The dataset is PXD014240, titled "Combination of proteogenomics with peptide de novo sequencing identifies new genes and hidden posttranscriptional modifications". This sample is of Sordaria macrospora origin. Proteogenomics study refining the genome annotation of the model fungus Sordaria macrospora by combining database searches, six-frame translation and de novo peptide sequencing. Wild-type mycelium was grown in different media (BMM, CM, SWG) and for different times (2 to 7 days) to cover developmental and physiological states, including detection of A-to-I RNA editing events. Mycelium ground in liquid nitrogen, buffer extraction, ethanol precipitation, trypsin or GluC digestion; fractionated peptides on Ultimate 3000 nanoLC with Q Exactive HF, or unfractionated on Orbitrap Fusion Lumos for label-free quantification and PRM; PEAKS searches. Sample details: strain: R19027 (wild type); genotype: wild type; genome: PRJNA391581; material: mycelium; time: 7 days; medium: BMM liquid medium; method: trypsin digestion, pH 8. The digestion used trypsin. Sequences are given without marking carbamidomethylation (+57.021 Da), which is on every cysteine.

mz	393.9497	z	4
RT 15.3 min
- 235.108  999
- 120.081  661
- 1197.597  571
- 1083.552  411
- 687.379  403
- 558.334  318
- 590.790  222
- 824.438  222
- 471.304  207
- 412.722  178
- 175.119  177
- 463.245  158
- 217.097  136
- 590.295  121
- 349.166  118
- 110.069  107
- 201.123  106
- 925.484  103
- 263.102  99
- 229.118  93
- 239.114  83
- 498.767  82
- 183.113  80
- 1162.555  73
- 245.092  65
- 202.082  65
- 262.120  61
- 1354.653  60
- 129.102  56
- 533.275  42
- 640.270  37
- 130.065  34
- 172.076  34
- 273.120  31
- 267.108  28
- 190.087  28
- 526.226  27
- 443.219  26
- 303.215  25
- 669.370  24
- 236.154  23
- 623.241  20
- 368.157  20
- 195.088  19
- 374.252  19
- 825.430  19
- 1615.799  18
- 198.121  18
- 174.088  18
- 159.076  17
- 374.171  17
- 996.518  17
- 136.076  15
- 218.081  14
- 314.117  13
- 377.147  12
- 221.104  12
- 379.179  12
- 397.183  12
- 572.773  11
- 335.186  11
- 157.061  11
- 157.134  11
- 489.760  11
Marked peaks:
175.119  y1
303.215  y2
374.252  y3
471.304  y4
236.154  y4^2
558.334  y5
687.379  y6
824.438  y7
412.722  y7^2
925.484  y8
463.245  y8^2
996.518  y9
498.767  y9^2
1083.552  y10
1197.597  y11
229.118  b2
669.370  y6-18
335.186  y6-18^2
489.760  y9-18^2
533.275  y10-18^2
590.295  y11-18^2
590.790  y11-17^2
201.123  a2
159.076  internal-SA
174.088  internal-NS-28
202.082  internal-NS
221.104  internal-TH-18
235.108  internal-DF-28
239.114  internal-TH
262.120  internal-FN
263.102  internal-DF
267.108  internal-HE
273.120  internal-NSA
368.157  internal-THE
377.147  internal-DFN
397.183  internal-SATH
110.069  Imm-H
120.081  Imm-F
Rank 1: IDFNSATHESPAKR
Conf.: 0.99
Matched intensity: 86%
Bond coverage: 12 of 13